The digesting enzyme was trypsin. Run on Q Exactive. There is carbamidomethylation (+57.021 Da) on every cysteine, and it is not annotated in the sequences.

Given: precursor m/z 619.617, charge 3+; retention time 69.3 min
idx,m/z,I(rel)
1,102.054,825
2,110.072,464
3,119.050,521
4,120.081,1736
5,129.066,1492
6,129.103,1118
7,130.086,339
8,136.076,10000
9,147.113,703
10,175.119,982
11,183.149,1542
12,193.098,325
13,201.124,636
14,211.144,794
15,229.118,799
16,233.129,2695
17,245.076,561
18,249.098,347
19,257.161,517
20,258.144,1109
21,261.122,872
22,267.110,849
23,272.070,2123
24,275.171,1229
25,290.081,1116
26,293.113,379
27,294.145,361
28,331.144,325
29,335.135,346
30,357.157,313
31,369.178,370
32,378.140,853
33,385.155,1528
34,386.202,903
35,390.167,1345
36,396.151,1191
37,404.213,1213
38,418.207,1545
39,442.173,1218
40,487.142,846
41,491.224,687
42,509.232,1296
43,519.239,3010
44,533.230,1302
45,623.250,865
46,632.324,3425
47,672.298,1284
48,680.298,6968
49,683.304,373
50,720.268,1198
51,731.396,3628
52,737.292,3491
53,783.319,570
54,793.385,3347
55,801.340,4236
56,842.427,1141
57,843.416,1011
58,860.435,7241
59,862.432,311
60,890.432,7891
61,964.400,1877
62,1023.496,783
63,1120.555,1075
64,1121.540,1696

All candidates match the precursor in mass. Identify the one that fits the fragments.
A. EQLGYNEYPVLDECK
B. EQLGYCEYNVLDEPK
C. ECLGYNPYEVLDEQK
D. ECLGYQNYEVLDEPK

Best fit: C

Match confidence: 0.99
Matched peaks:
102.054,a1
129.103,y1-H2O
130.086,y1-NH3
136.076,imm Y
147.113,y1
201.124,internal-EV-CO
229.118,internal-EV
233.129,internal-PY-CO
245.076,internal-DE
257.161,y2-H2O
258.144,y2-NH3
261.122,internal-PY
272.070,b2-H2O
275.171,y2
290.081,b2
293.113,internal-YE
331.144,internal-CLG
335.135,internal-GYN
385.155,b3-H2O
386.202,y3-H2O
390.167,internal-PYE
404.213,y3
442.173,b4-H2O
519.239,y4
623.250,b5
632.324,y5
720.268,b6-NH3
731.396,y6
737.292,b6
842.427,y7-H2O
843.416,y7-NH3
860.435,y7
1023.496,y8
1120.555,y9